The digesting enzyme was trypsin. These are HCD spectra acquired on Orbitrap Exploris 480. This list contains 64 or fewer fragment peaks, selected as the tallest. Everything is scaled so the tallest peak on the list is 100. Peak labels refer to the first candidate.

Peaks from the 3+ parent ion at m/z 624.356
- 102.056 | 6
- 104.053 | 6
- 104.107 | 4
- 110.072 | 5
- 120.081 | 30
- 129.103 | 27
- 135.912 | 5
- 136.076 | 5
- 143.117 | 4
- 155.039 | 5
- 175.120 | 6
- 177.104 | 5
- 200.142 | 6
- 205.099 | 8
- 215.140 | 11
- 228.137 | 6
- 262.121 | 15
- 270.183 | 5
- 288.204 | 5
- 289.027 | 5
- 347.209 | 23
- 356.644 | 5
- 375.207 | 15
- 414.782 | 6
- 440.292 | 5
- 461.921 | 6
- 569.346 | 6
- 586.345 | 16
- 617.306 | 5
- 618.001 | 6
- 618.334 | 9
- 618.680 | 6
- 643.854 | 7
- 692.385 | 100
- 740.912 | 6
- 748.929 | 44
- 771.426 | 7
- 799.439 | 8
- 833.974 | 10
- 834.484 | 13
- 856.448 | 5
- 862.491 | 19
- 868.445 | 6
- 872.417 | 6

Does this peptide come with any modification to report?
No, none to report.

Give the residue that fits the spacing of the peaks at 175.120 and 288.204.
Subtraction gives 113.084, which matches the residue mass of leucine or isoleucine (L/I) (113.084).

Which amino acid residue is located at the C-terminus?
Arginine, i.e. R.

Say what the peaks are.
175.120 [y(1)] | 288.204 [y(2)] | 414.782 [y(7)^2] | 586.345 [y(10)^2] | 643.854 [y(11)^2] | 692.385 [y(12)^2] | 748.929 [y(13)^2] | 833.974 [y(15)^2] | 862.491 [y(16)^2] | 205.099 [b(2)] | 262.121 [b(3)] | 375.207 [b(4)] | 177.104 [a(2)] | 347.209 [a(4)] | 618.680 [precursor-NH3^3] | 215.140 [internal IT] | 228.137 [internal GGI] | 120.081 [imm. F]

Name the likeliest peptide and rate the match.
FGGILPDDLDLITGRLR
Assignment confidence: secure
Alternative assignments: none found

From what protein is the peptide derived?
Competence/damage-inducible protein A (GFC01_10210, A0A6N7ISY6, Desulfofundulus thermobenzoicus), residues 163 to 179 (not unique: other genes encoding it, 1).

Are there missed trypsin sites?
n = 1; after R15.

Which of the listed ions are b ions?
b2, b3 and b4.

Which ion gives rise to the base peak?
The ion at m/z 692.385 is y(12)^2, corresponding to the last 12 residues (PDDLDLITGRLR), charge 2+.